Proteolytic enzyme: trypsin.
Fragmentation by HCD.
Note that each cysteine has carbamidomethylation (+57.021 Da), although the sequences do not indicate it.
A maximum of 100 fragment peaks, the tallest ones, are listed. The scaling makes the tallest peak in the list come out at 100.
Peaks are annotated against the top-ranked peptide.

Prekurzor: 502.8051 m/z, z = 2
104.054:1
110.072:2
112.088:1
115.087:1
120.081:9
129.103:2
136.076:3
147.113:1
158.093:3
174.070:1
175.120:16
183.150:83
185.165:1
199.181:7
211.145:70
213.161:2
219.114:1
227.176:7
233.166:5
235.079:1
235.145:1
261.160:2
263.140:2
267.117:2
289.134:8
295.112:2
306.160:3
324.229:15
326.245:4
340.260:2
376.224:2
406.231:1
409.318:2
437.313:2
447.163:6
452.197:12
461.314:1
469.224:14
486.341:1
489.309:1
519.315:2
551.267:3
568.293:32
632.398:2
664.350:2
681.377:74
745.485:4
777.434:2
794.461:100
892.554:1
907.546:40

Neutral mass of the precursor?
1003.596 Da, found by subtracting 1.00728 from the m/z and multiplying the difference by 2.

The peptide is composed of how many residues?
A total of 8 residues.

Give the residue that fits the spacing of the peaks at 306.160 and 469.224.
The two peaks differ by 163.064; this matches tyrosine (Y), residue mass 163.063.

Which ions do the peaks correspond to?
- y1+ +R, 175.120
- y2+ +M, 306.160
- y3+ +Y, 469.224
- y4+ +V, 568.293
- y5+ +L, 681.377
- y6+ +I, 794.461
- y7+ +L, 907.546
- b2+ +PL, 211.145
- b3+ +I, 324.229
- b4+ +L, 437.313
- y1-NH3+, 158.093
- y2-NH3+, 289.134
- y3-NH3+, 452.197
- y4-NH3+, 551.267
- y5-NH3+, 664.350
- y6-NH3+, 777.434
- a2+, 183.150
- a4+, 409.318
- int LV-CO, 185.165
- int LI-CO, 199.181
- int LV, 213.161
- int LI, 227.176
- int VY-CO, 235.145
- int VY, 263.140
- int YM-CO, 267.117
- int YM, 295.112
- int ILV, 326.245
- int LIL, 340.260
- int LVY, 376.224
- int ILVY, 489.309
- M immonium, 104.054
- R-NH3 immonium, 112.088
- Y immonium, 136.076

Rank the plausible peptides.
- PLILVYMR 99%
Probably mixed in: LFLIISATK (2+), giving y1+ 147.113, b2+ 261.160, y4+ 406.231, y5+ 519.315, y6+ 632.398, y7+ 745.485, y8+ 892.554